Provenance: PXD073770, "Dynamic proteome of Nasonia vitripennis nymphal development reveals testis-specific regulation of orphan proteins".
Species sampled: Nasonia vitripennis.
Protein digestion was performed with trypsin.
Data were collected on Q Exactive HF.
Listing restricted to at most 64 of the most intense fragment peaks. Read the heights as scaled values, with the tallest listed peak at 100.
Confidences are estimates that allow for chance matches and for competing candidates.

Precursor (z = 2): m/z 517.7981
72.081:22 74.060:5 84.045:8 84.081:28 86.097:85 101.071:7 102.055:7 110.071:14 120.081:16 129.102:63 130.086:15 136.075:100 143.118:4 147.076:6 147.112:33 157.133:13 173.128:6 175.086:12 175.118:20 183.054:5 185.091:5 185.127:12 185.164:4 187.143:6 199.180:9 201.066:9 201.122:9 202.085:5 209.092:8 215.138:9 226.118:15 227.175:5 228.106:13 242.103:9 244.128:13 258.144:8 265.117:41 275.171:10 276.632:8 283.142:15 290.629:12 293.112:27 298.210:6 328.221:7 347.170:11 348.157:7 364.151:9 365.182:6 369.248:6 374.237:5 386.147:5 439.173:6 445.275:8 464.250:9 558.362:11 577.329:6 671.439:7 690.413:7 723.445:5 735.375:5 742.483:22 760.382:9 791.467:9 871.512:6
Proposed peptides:
- YEALLAVQK, 99%
Matched intensity: 64%
Source protein: ATPase V1 complex subunit H C-terminal domain-containing protein (100121857, A0A7M7HED7)
Observed mass: 1033.582 Da
Annotation: 136.075 [imm(Y)], 86.097 [imm(L/I)], 129.102 [y1-H2O], 265.117 [a2], 147.112 [y1], 84.081 [imm(K-NH3)], 293.112 [b2], 742.483 [y7], 72.081 [imm(V)], 130.086 [y1-NH3], 157.133 [int AL-CO], 185.127 [int AL], 558.362 [y5], 275.171 [y2], 364.151 [b3], 199.180 [int LL-CO], 258.144 [y2-NH3], 445.275 [y4], 84.045 [imm(E-H2O)], 102.055 [imm(E)], 671.439 [y6], 101.071 [imm(Q)], 298.210 [int ALL], 369.248 [int ALLA], 871.512 [y8], 374.237 [y3], 227.175 [int LL]